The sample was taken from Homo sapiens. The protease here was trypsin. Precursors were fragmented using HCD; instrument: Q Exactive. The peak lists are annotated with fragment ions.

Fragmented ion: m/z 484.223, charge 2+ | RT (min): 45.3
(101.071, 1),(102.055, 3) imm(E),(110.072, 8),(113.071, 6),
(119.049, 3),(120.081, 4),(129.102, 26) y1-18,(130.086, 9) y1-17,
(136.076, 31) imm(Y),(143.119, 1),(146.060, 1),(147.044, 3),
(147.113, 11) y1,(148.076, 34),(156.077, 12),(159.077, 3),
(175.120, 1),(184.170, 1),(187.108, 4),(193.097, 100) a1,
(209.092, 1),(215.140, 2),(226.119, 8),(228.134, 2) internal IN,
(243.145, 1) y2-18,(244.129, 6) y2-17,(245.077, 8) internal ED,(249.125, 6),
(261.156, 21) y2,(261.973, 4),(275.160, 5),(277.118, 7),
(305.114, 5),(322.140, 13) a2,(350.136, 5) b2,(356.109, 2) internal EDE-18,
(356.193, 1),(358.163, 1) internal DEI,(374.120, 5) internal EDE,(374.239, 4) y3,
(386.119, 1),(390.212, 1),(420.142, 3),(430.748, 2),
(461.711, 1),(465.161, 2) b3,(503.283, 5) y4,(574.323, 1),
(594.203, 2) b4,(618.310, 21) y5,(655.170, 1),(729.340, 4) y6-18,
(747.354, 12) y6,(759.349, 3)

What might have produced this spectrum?
1. [Carbamidomethyl]-YEDEINK | strong

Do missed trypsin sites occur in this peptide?
It has none.

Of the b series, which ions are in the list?
b2, b3 and b4.

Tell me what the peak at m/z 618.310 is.
That's y5 at m/z 618.310, in other words the last 5 residues (DEINK), charge 1+.